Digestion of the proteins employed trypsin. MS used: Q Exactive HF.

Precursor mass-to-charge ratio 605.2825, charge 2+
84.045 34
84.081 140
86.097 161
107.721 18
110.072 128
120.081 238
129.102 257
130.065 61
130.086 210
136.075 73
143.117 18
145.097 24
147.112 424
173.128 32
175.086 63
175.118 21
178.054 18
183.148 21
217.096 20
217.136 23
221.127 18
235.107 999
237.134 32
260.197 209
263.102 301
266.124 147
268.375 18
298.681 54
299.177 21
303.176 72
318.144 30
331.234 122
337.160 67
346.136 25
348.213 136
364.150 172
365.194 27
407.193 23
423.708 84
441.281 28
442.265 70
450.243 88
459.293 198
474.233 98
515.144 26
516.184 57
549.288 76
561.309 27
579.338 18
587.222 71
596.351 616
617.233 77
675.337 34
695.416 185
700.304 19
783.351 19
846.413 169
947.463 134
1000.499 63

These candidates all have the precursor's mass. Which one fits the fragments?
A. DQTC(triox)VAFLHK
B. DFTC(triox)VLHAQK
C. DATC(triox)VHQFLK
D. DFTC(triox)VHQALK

Answer: D

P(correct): 0.90
Peak labels:
84.045 imm Q-17
84.081 imm K-17
86.097 imm L/I
110.072 imm H
120.081 imm F
129.102 y1-18
130.086 y1-17
147.112 y1
235.107 a2
237.134 internal VH
260.197 y2
263.102 b2
266.124 internal HQ
298.681 y5(2+)
331.234 y3
337.160 internal HQA
346.136 b3-18
348.213 y6(2+)
364.150 b3
365.194 internal VHQ
423.708 y7(2+)
441.281 y4-18
442.265 y4-17
450.243 internal HQAL
459.293 y4
474.233 y8(2+)
515.144 b4
516.184 internal C(triox)VHQ
596.351 y5
695.416 y6
846.413 y7
947.463 y8